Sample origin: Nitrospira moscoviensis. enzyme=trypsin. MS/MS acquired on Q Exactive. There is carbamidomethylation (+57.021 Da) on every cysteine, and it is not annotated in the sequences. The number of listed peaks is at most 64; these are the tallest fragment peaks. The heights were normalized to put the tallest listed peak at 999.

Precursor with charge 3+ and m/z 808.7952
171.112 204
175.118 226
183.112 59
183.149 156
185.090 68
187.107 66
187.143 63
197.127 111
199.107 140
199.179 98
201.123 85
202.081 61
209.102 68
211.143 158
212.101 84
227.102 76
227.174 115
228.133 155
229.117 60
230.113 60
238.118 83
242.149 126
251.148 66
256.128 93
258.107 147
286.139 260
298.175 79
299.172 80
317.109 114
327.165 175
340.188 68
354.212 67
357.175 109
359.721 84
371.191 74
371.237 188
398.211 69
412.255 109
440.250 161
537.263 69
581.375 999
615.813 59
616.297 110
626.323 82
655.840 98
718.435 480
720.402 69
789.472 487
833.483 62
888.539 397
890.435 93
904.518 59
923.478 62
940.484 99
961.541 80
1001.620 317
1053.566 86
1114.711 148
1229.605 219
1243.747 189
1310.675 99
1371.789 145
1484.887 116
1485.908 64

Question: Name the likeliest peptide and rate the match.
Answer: IPTGALNSWLQELLVAHPLPVR (99%)

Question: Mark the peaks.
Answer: 171.112 [VA internal] | 175.118 [y1+] | 183.149 [a2+] | 197.127 [PV internal] | 199.107 [PT internal] | 199.179 [LL-CO internal] | 202.081 [NS internal] | 209.102 [AH internal] | 211.143 [b2+] | 212.101 [TGA-H2O internal] | 227.174 [LL internal] | 228.133 [LN internal] | 230.113 [TGA internal] | 238.118 [PTG-H2O internal] | 242.149 [LQ internal] | 256.128 [PTG internal] | 258.107 [QE internal] | 299.172 [ALN internal] | 327.165 [PTGA internal] | 354.212 [y3-NH3+] | 359.721 [y6++] | 371.191 [LQE internal] | 371.237 [y3+] | 412.255 [a5+] | 440.250 [b5+] | 581.375 [y5+] | 718.435 [y6+] | 789.472 [y7+] | 888.539 [y8+] | 940.484 [b9+] | 1001.620 [y9+] | 1053.566 [b10+] | 1114.711 [y10+] | 1243.747 [y11+] | 1310.675 [b12+] | 1484.887 [y13+]